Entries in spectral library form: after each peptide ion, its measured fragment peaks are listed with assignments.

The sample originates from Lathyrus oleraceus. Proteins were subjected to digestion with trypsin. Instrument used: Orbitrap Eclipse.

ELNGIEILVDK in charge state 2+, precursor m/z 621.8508
86.096	8	imm. L/I
129.102	5	y1-H2O
147.113	11	y1
172.072	10	NG internal
197.129	41	?
215.139	94	a2
225.124	17	b2-H2O
240.135	14	?
243.134	21	b2
262.140	45	y2
285.156	11	LNG internal
300.156	5	GIE internal
338.208	5	IEI-H2O internal
339.167	32	b3-H2O
353.219	5	?
356.219	14	IEI internal
361.209	35	y3
396.189	46	b4-H2O
397.173	6	b4-NH3
413.240	8	GIEI internal
414.199	15	b4
463.267	5	?
464.251	40	?
474.293	44	y4
481.279	13	?
482.262	5	?
492.247	8	?
509.273	11	b5-H2O
510.257	7	b5-NH3
526.325	5	?
527.284	9	b5
587.378	33	y5
638.316	8	b6-H2O
640.368	7	?
698.409	18	y6-H2O
716.420	100	y6
829.503	20	y7
886.525	50	y8
983.541	11	y9-NH3
1000.567	58	y9
Chance of being right: 99%

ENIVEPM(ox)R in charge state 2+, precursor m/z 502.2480
84.044	19	imm. E-H2O
86.096	50	imm. L/I
102.055	9	a1
104.070	12	?
122.081	76	?
129.102	8	?
136.075	9	?
173.128	9	?
175.119	17	y1
181.061	8	?
183.149	9	?
199.071	10	?
200.139	9	?
201.123	30	VE-CO internal
226.082	51	b2-H2O
229.118	17	VE internal
230.113	8	?
244.093	59	b2
294.145	25	?
311.172	38	?
339.167	27	b3-H2O
355.209	48	y3-CH4SO
357.177	14	b3
393.212	22	?
419.208	80	y3
438.237	9	b4-H2O
466.240	11	?
484.252	52	y4-CH4SO
530.239	10	y4-H2O
548.250	85	y4
583.320	78	y5-CH4SO
589.792	10	?
647.317	100	y5
696.404	27	y6-CH4SO
703.847	8	?
704.349	9	?
734.421	8	?
760.402	20	y6
775.319	15	?
839.459	17	?
Chance of being right: 99%

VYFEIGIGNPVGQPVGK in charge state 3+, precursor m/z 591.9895
120.081	59	imm. F
129.102	21	y1-H2O
136.076	74	imm. Y
143.118	13	?
159.091	10	?
169.097	10	?
169.134	42	PV-CO internal
177.102	10	?
197.129	17	PV internal
203.082	23	?
204.134	32	y2
233.165	17	?
235.144	79	a2
249.124	12	FE-CO internal
254.150	10	PVG internal
263.139	30	b2
268.166	11	?
277.119	32	FE internal
283.144	12	?
382.209	19	a3
391.233	49	y8^2+
400.256	99	y4
440.182	14	YFE internal
447.227	10	FEIG internal
501.177	17	?
539.253	11	b4
583.315	10	?
585.337	99	y6
676.377	11	?
684.405	34	y7
690.394	42	?
691.386	11	?
706.379	15	?
709.360	20	b6
757.405	10	?
757.905	14	?
781.457	100	y8
919.461	11	?
952.517	19	y10
1122.622	9	y12
Chance of being right: 99%

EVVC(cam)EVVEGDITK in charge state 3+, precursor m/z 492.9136
102.055	9	a1
129.102	8	y1-H2O
133.043	8	imm. C(cam)
147.113	10	y1
183.113	25	?
199.072	10	?
201.124	27	a2
229.119	21	b2
230.150	8	y2-H2O
248.161	40	y2
260.107	14	VC(cam) internal
262.086	7	C(cam)E-CO internal
284.088	9	EGD-H2O internal
290.081	39	C(cam)E internal
302.099	12	EGD internal
310.177	15	b3-H2O
328.188	11	b3
361.155	8	?
361.245	16	y3
369.178	11	?
379.199	11	?
387.188	12	GDIT internal
389.150	47	VC(cam)E internal
401.168	10	VEGD internal
460.224	11	a4
470.209	11	b4-H2O
488.219	23	b4
498.222	9	?
508.241	9	?
518.193	14	?
526.252	9	?
533.294	57	y5
589.267	7	a5
599.251	12	b5-H2O
617.262	32	b5
644.326	24	y6-H2O
662.337	100	y6
716.330	11	b6
761.405	75	y7
860.473	9	y8
Chance of being right: 99%

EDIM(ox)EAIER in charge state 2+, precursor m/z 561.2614
84.044	19	imm. E-H2O
86.096	32	imm. L/I
129.102	18	?
130.086	13	?
136.075	53	?
147.113	23	?
157.061	16	?
175.119	27	y1
201.123	24	?
218.150	42	?
227.066	20	b2-H2O
240.098	15	?
245.077	25	b2
258.109	15	?
293.114	15	?
304.162	28	y2
312.156	15	?
331.235	15	?
340.151	17	b3-H2O
350.685	18	y6-CH4SO^2+
382.685	17	y6^2+
407.228	14	?
417.246	38	y3
421.172	14	?
444.319	18	?
487.187	21	b4-H2O
488.284	65	y4
511.252	17	?
520.258	45	?
552.291	78	?
572.378	24	?
599.314	15	y5-H2O
617.327	100	y5
660.264	24	?
700.364	49	y6-CH4SO
701.420	31	?
764.361	67	y6
773.348	32	?
864.483	34	?
886.433	13	?
Chance of being right: 99%